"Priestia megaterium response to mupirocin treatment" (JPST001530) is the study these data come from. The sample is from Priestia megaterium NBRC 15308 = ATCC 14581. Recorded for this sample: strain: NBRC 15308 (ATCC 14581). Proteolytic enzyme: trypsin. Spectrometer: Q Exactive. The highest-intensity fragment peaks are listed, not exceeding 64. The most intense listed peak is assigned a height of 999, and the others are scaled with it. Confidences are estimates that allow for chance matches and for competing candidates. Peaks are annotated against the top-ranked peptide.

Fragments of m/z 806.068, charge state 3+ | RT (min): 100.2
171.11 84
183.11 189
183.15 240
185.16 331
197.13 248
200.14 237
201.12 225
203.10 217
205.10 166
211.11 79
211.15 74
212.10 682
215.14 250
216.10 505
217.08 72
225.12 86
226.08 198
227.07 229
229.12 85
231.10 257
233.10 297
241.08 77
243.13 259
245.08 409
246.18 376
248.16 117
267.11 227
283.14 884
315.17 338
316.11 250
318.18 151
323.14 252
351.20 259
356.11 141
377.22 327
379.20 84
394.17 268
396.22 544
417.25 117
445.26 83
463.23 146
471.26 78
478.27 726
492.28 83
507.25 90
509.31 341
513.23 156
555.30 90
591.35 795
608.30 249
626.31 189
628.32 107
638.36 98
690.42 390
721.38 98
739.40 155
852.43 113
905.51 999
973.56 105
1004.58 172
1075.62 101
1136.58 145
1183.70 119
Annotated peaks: 246.18 y_2; 377.22 y_3; 478.27 y_4; 591.35 y_5; 690.42 y_6; 905.51 y_8; 1004.58 y_9; 1075.62 y_10; 231.10 b_2; 513.23 b_5; 626.31 b_6; 739.40 b_7; 608.30 b_6-H2O; 721.38 b_7-H2O; 203.10 a_2; 283.14 internal PNA; 315.17 internal VSQ; 316.11 internal DEA; 396.22 internal PNAL; 509.31 internal PNALI
Leading candidate: TEPNALIENDDEAVSQVITMVK
Posterior probability: 99%
Elemental formula: C102H170N26O39S
Calculated monoisotopic mass: 2415.1839 Da
Share of listed intensity explained: 49%
Bonds covered: 12 of 21
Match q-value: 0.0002
Source protein: 5-oxoprolinase subunit A (pxpA, A0A0B6ANP3)
Taxon: Priestia megaterium
Precursor neutral mass: 2415.182 Da
Order taken from the database: T1-E2, P3-A5, E8-E12, S15-Q16, V21-K22